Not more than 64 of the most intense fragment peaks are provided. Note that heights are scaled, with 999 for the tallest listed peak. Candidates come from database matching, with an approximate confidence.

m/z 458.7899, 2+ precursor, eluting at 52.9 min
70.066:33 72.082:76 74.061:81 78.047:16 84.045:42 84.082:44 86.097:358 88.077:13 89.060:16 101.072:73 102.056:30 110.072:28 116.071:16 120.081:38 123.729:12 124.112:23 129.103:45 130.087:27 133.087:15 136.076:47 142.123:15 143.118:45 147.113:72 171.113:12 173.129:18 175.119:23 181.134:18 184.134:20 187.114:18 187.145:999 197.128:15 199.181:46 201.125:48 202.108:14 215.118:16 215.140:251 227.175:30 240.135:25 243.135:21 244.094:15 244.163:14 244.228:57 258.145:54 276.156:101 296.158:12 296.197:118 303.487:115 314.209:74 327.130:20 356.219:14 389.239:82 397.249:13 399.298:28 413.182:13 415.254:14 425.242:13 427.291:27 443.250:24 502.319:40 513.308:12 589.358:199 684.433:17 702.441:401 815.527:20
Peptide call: TLLSLIEK
Estimated confidence: very strong
Formula: C42H77N9O13
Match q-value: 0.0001
Fragment assignments: 147.113 y1; 276.156 y2; 389.239 y3; 589.358 y5; 702.441 y6; 815.527 y7; 215.140 b2; 415.254 b4; 129.103 y1-18; 130.087 y1-17; 258.145 y2-18; 684.433 y6-18; 197.128 b2-18; 397.249 b4-18; 74.061 a1; 187.145 a2; 173.129 int. LS-28; 199.181 int. LL-28; 201.125 int. LS; 227.175 int. LL; 243.135 int. IE; 296.197 int. LLS-18; 314.209 int. LLS; 356.219 int. LIE; 427.291 int. LLSL; 443.250 int. SLIE; 84.045 imm(E-18); 84.082 imm(K-17); 86.097 imm(L/I); 102.056 imm(E)

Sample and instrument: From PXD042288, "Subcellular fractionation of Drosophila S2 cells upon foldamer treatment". The specimen is from Drosophila melanogaster. Digest: trypsin. Spectra from Q Exactive HF, fragmentation method HCD.